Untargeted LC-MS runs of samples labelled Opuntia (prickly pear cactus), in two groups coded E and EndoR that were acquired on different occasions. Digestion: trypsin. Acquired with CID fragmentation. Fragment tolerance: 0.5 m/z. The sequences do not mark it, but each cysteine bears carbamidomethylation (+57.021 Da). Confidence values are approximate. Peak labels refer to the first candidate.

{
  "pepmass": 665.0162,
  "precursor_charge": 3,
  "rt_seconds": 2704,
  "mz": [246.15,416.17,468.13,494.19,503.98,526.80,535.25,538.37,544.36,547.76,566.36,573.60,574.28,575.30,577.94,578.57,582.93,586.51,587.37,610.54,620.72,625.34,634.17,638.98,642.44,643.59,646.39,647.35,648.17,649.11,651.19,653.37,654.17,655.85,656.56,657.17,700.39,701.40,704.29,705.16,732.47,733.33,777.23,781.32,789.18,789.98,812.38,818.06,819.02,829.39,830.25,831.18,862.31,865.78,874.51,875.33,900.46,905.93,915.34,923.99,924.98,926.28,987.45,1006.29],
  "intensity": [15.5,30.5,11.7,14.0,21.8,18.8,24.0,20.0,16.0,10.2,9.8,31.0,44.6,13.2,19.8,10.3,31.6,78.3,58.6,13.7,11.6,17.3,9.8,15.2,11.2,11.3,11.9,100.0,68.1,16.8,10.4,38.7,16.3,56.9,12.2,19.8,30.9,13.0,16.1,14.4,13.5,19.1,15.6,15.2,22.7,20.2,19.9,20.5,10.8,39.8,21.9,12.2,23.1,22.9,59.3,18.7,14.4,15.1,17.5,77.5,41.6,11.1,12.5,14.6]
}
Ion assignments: y_2 = 246.15, y_4 = 416.17, y_10^2+ = 494.19, b_10^2+ = 503.98, b_11-H2O^2+ = 538.37, b_12^2+ = 582.93, y_6 = 586.51, b_13^2+ = 647.35, y_7 = 700.39, y_7 isotope = 701.40, b_14^2+ = 704.29, y_15^2+ = 777.23, y_16^2+ or y_8-NH3 = 812.38, b_17^2+ = 818.06, y_8 = 829.39, y_8 isotope = 830.25, b_18^2+ = 874.51, y_9 = 900.46, b_19^2+ = 923.99, y_10 = 987.45, b_10 = 1006.29
Possible sequences:
* AINAAHVEAESAENGIGLVK: 99%
Mods: none | Theoretical neutral mass: 1992.0276 Da | Precursor mass error: -0.4 ppm | Intensity explained: 43% | Bond coverage: 10 of 19 | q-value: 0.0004